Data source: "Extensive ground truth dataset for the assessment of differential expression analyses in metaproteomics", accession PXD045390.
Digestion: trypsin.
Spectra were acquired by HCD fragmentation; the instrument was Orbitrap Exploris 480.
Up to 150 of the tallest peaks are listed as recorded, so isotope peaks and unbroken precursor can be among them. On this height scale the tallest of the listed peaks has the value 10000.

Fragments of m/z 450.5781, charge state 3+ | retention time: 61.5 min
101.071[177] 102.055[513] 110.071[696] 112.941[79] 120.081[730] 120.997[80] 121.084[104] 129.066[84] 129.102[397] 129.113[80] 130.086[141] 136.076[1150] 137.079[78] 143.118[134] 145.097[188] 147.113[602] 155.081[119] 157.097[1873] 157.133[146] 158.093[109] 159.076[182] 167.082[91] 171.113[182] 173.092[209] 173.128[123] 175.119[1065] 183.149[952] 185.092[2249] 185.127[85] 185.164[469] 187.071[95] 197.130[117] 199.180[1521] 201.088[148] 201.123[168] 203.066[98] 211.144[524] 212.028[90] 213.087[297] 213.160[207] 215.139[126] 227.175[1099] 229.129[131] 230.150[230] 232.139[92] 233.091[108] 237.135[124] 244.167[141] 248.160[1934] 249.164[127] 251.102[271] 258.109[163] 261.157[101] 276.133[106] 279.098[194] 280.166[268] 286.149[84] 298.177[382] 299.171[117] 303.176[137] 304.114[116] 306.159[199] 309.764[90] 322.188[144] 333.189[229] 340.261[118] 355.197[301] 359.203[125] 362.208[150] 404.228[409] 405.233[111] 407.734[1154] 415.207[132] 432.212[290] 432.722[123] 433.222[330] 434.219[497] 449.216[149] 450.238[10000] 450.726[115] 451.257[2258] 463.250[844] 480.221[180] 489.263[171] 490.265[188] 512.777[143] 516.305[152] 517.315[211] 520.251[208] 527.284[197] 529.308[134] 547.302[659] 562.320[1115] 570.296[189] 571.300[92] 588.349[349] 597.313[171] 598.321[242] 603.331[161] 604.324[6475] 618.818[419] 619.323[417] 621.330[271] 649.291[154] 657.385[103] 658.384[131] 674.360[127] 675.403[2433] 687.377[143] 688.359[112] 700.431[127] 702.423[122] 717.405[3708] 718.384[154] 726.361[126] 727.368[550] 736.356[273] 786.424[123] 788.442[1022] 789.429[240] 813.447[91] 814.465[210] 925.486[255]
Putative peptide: IPDVHAEALAASR (almost certain)
Monoisotopic mass: 1348.7099 Da | Error: +1.9 ppm | Matched intensity: 20% | Backbone bonds with an ion: 11 of 12 | Order not shown by the fragments: A11-S12
Ions assigned:
102.055 → E immonium
110.071 → H immonium
129.113 → R immonium
158.093 → y1-NH3
175.119 → y1
183.149 → a2
211.144 → b2
298.177 → a3
333.189 → y3
359.203 → y7 2+
404.228 → y4
405.233 → y4 iso1
463.250 → y9 2+
512.777 → y10 2+
517.315 → y5
570.296 → y11 2+
588.349 → y6
618.818 → y12 2+
619.323 → y12 2+ iso1
717.405 → y7
788.442 → y8
925.486 → y9
Looks chimeric with: SPIGLQMR (2+, m/z 451.25): b2 185.092, y2 306.159, b4 355.197, y3 434.219, y4 547.302, y5 604.324, y7 814.465